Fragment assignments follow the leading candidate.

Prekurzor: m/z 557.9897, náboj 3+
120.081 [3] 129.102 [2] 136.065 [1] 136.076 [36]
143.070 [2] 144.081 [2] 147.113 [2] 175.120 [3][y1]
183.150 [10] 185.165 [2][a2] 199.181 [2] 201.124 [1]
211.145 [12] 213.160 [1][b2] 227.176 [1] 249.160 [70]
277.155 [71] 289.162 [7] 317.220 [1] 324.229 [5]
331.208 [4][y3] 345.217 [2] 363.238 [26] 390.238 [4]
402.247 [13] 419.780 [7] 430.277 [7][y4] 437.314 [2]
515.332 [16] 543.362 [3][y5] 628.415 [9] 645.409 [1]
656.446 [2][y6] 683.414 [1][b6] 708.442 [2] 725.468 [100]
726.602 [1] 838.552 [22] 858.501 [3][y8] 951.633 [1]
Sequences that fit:
- IVQTQLMSDLLVGVR, probability 0.90
Modifications: none; Monoisotopic mass: 1670.9389 Da; Precursor mass error: +5.0 ppm; Explained intensity: 6%; Backbone bonds with an ion: 8 of 14; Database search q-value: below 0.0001; Source protein: tRNA (32-2'-O)-methyltransferase regulator THADA (Thada, A8C756); Location: 185-199; Observed mass: 1670.947 Da; Order not fixed by the main ion series: I1-V2, Q3-L6, S8-D9, G13-V14
Another precursor seems to contribute: YLLPLILGGR, charge 2, m/z 557.86; its peaks: 277.16 is b2, 289.16 is y3, 390.24 is b3, 402.25 is y4, 515.33 is y5, 628.42 is y6, 725.47 is y7, 838.55 is y8, 951.63 is y9

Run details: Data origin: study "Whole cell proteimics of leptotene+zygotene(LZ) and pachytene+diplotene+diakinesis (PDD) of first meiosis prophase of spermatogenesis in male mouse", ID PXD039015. The sample under study is from Mus musculus. The protease here was trypsin. Instrument: Q Exactive Plus; fragmentation: HCD.